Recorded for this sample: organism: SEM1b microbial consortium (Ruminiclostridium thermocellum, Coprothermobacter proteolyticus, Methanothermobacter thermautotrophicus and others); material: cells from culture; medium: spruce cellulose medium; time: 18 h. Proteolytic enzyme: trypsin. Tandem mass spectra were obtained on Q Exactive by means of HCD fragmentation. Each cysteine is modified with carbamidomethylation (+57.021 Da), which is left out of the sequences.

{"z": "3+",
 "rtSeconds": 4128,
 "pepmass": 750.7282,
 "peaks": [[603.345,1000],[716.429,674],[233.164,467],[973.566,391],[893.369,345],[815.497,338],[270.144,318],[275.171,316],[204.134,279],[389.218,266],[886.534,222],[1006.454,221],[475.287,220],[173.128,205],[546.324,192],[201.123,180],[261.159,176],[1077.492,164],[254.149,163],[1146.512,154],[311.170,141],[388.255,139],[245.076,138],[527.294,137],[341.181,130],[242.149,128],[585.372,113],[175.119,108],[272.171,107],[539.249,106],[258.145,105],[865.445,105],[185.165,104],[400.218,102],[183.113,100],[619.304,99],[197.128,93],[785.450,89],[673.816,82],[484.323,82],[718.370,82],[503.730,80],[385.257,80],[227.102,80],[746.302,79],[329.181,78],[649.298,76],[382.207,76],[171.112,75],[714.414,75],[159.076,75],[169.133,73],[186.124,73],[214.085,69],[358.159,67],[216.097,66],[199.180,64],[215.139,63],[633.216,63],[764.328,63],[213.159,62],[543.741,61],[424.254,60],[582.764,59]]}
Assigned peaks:
ion	m/z
y2 +GK	204.13
y3 +A	275.17
y4 +L	388.26
y5 +S	475.29
y6 +A	546.32
y7 +G	603.35
y8 +I	716.43
b2 +FI	261.16
b3 +Q	389.22
b5 +ME	649.30
b6 +D	764.33
b7 +E	893.37
b8 +I	1006.45
b9 +A	1077.49
y2-H2O	186.12
y3-NH3	258.15
b10-H2O	1146.51
a2	233.16
int AS	159.08
int IG	171.11
int SL-CO	173.13
int SL-H2O	183.11
int SL	201.12
int GAS	216.10
int IQ	242.15
int ED	245.08
int IGAS	329.18
int DEI	358.16
Suggested sequence: FIQMEDEIASVSAIIGASLAGK (firm, 99%)
Chemical formula: C99H164N24O33S
Calculated monoisotopic mass: 2249.1613 Da
Share of listed intensity explained: 59%
Bond coverage: 14 of 21
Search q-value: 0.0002
Source protein: 2-oxoglutarate ferredoxin oxidoreductase, alpha subunit (SAMN05660923_02564, A0A1H3CVS1)
Protein's organism: Tepidimicrobium xylanilyticum
Stretches of unproven order: F1-I2, M4-E5, S10-I14, G21-K22